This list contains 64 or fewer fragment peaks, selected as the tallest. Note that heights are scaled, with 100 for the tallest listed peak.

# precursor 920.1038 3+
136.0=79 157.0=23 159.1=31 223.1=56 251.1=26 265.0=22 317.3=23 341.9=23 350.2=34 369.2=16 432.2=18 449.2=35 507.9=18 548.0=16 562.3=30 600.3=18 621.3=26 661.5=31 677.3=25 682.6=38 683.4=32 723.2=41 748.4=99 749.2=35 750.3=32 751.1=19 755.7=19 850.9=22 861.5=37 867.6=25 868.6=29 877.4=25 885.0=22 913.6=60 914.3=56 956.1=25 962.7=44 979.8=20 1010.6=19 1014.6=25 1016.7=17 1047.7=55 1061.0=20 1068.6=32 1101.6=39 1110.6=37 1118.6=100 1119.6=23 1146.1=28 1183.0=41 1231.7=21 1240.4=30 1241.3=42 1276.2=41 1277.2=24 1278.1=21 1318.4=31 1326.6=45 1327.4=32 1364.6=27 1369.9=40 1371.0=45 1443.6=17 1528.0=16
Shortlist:
* TYHFQAEDEQDYIAWISVLTNSK	confident, 99%
Formula: C125H180N30O41
Theoretical neutral mass: 2757.2922 Da
Precursor error: -1.0 ppm
Intensity explained: 38%
Cleavages seen: 11 of 22
Precursor neutral mass: 2757.290 Da
Marked peaks:
m/z 449.2: y4
m/z 562.3: y5
m/z 661.5: y6
m/z 861.5: y8
m/z 1047.7: y9
m/z 1118.6: y10
m/z 1231.7: y11
m/z 265.0: b2
m/z 677.3: b5
m/z 877.4: b7
m/z 1364.6: b11
m/z 682.6: b11^2+
m/z 432.2: y4-NH3
m/z 1101.6: y10-NH3
m/z 748.4: b6 or y7
m/z 914.3: p-H2O^3+
m/z 136.0: immonium Y
m/z 159.1: immonium W
m/z 1119.6: y10 isotope

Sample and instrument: The sample analysed here came from Mus musculus. The proteins had been digested by trypsin. Tandem mass spectra were obtained on Orbitrap Fusion by means of HCD fragmentation. MS2 resolution: low (0.5 m/z tolerance).